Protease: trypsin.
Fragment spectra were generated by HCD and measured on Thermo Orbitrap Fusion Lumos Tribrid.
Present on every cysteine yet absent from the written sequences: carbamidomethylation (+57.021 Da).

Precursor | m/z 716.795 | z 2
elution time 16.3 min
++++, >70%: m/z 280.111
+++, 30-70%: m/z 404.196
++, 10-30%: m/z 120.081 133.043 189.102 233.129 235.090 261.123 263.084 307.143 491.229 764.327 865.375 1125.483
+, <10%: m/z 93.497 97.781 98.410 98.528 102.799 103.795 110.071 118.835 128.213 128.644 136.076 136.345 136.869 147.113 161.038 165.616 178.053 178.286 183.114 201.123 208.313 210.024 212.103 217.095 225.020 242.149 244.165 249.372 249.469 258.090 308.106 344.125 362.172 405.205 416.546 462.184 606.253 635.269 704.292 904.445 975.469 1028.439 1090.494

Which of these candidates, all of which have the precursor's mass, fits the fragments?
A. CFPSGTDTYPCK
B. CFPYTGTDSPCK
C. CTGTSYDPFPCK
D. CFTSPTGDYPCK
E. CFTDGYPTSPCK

It's B: CFPYTGTDSPCK.

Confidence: very strong, 99%
What each peak is: 147.113: y1, 307.143: y2, 404.196: y3, 491.229: y4, 606.253: y5, 764.327: y7, 865.375: y8, 1028.439: y9, 1125.483: y10, 308.106: b2, 133.043: a1, 280.111: a2, 233.129: PY-CO internal, 258.090: PC internal, 261.123: PY internal, 362.172: PYT internal, 635.269: PYTGTD internal, 120.081: immonium F, 136.076: immonium Y